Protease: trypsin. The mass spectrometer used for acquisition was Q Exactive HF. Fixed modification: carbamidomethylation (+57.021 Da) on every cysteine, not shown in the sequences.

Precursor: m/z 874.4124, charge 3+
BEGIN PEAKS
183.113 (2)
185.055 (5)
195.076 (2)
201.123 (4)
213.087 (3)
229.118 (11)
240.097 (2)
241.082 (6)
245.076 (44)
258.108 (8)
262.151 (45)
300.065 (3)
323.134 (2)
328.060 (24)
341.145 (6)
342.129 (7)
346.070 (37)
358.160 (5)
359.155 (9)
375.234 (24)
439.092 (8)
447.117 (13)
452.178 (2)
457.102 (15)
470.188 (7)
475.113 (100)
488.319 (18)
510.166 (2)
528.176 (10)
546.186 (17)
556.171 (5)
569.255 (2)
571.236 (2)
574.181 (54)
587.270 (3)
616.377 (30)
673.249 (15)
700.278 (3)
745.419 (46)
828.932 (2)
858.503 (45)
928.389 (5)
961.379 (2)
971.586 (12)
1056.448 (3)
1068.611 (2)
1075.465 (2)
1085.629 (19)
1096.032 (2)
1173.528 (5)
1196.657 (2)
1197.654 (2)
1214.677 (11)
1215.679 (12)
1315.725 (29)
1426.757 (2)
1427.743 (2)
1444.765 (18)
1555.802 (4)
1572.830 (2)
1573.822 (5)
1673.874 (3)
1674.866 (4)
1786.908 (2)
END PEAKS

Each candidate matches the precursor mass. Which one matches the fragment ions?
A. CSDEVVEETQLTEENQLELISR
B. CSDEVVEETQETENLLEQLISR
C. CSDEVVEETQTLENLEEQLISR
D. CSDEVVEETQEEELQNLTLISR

Select B (CSDEVVEETQETENLLEQLISR).

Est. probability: 0.99
Fragment ions: {"262.151": "y2", "375.234": "y3", "488.319": "y4", "616.377": "y5", "745.419": "y6", "858.503": "y7", "971.586": "y8", "1085.629": "y9", "1214.677": "y10", "1315.725": "y11", "1444.765": "y12", "1572.830": "y13", "1673.874": "y14", "1068.611": "y9-NH3", "1196.657": "y10-H2O", "1197.654": "y10-NH3", "1426.757": "y12-H2O", "1427.743": "y12-NH3", "1555.802": "y13-NH3", "828.932": "y14-NH3^2", "341.145": "ETQ-H2O internal", "358.160": "VEE internal", "359.155": "ETQ internal", "1215.679": "y10 iso1", "1674.866": "y14 iso1"}